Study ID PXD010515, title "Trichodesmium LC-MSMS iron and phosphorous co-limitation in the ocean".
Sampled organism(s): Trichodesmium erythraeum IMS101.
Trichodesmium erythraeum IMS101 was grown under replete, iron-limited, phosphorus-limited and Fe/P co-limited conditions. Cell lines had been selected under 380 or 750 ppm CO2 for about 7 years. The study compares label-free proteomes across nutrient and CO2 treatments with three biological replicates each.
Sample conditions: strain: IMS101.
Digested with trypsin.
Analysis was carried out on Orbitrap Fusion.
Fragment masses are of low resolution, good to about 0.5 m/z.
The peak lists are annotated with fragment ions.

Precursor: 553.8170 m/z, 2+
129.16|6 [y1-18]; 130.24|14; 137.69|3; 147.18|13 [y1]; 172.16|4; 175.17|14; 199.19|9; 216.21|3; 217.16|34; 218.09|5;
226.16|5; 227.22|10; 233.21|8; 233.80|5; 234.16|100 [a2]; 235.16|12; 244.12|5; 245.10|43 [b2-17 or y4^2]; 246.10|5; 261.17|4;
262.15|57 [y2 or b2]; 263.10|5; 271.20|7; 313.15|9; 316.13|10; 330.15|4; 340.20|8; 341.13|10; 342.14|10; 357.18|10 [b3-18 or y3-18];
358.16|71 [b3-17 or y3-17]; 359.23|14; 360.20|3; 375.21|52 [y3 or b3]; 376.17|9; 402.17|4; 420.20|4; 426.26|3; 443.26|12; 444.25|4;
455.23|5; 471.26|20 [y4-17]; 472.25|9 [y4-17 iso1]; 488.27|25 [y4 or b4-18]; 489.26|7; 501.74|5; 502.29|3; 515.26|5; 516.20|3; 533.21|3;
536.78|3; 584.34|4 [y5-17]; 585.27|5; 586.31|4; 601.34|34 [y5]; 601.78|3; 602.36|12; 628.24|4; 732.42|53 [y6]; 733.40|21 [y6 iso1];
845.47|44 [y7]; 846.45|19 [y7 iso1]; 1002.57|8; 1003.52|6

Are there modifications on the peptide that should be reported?
No, none.

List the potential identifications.
1. NFLMLLIDK	very strong